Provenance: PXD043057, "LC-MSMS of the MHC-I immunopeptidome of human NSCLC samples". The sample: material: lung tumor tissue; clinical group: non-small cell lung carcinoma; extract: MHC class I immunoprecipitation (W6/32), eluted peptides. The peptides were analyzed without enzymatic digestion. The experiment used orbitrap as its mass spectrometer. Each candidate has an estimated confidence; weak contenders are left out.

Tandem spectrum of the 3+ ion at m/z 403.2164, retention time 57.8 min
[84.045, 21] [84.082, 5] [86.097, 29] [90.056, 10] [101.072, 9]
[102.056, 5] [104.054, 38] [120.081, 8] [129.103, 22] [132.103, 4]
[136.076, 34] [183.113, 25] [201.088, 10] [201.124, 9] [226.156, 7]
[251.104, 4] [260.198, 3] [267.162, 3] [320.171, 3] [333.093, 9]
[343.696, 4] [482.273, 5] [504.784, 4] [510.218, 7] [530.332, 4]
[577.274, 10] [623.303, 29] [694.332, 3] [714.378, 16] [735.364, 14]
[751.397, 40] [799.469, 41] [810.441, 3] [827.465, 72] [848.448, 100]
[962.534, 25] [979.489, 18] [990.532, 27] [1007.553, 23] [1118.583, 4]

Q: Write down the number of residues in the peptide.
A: Residue count: 9.

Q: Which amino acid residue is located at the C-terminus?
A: Alanine, A.

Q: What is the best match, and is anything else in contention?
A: RRNTWLYQA, probability 0.98

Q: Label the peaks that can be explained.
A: 90.056 y1+, 714.378 b5+, 827.465 b6+, 990.532 b7+, 1118.583 b8+, 201.088 y2-NH3+, 810.441 b6-NH3+, 799.469 a6+, 962.534 a7+, 84.045 Imm-Q-NH3, 86.097 Imm-L/I, 101.072 Imm-Q, 136.076 Imm-Y

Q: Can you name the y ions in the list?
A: y1.

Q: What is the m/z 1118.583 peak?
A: m/z 1118.583 = b8+; the first 8 residues (RRNTWLYQ), charge 1+.

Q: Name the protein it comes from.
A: C-terminal-binding protein 2 (CTBP2, P56545), residues 147 to 155.